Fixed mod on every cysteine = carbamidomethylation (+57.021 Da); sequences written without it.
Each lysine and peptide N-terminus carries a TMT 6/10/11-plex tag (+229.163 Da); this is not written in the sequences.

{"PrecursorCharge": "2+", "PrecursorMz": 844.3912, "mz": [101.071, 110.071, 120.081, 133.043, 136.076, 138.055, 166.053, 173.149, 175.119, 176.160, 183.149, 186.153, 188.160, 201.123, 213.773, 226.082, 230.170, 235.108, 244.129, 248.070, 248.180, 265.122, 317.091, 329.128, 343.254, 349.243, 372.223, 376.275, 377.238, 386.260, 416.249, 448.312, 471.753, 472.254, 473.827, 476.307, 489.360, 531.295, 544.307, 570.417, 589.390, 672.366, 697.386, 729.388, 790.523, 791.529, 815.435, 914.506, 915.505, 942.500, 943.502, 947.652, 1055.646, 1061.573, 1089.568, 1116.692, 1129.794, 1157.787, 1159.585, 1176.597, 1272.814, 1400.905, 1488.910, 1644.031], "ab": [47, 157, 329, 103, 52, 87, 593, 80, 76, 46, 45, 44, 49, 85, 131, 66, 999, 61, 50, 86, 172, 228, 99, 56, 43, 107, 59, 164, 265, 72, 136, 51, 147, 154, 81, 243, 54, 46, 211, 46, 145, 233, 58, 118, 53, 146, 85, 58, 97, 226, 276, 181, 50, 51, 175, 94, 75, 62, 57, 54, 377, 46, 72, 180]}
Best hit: WQQGNVFSCSVM(+15.99) (confidence 0.99)
Mods: oxidation on M12 | Calculated mass: 1686.7697 Da | Precursor error: -1.1 ppm | Explained intensity: 42% | Backbone bonds with an ion: 9 of 11 | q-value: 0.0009
Fragment matches: 166.053 y1, 265.122 y2, 416.249 b1, 544.307 b2, 672.366 b3, 729.388 b4, 942.500 b6, 1089.568 b7, 1176.597 b8, 201.123 y2-64, 914.506 a6, 1061.573 a7, 101.071 imm. Q, 120.081 imm. F, 133.043 imm. C(cam), 230.170 whole tag

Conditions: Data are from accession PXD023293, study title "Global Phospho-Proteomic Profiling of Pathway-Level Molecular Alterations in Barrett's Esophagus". The sample under study is from Homo sapiens. Experimental condition: material: esophageal biopsy; multiplexed: Barrett's esophagus, paired adjacent normal and non-Barrett's control biopsies. Peptides were generated by digestion with trypsin. The instrument used was Q Exactive HF-X. These are deconvoluted peaks, so an ion of higher charge, the precursor included, can appear at its 1+ m/z.